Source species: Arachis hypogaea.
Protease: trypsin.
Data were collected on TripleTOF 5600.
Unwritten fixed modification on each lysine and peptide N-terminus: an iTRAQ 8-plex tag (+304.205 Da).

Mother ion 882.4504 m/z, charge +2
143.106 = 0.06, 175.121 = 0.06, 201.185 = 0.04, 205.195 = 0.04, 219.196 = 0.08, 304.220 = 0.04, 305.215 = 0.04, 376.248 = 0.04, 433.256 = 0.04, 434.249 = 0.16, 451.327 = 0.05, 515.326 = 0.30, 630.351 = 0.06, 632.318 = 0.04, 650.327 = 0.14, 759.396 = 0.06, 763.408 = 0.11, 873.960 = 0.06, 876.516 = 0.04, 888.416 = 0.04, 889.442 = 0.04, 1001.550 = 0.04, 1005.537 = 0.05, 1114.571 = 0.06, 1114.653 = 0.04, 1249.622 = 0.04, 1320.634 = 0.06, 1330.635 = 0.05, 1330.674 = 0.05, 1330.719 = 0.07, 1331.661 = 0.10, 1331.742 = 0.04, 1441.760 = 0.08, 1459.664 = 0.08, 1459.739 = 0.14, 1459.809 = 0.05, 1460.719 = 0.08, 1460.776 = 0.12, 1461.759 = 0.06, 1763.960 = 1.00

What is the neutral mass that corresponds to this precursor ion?
Neutral mass = 2 × (m/z − 1.00728) = 1762.886 Da.

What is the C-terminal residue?
Arginine, written R.

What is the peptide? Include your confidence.
ESELIEEDALGVR
Estimated confidence: confident

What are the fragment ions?
175.12: y1, 434.25: b1, 515.33: y5, 630.35: y6, 632.32: b3-H2O, 650.33: b3, 759.40: y7, 763.41: b4, 873.96: precursor-NH3++, 1005.54: b6, 1249.62: b8, 1320.63: b9, 1330.67: y12

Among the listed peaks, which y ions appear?
y1, y5, y6, y7 and y12.

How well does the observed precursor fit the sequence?
Referenced to the computed m/z of 882.4701, the error is -22.3 ppm.

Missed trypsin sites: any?
Count: 0.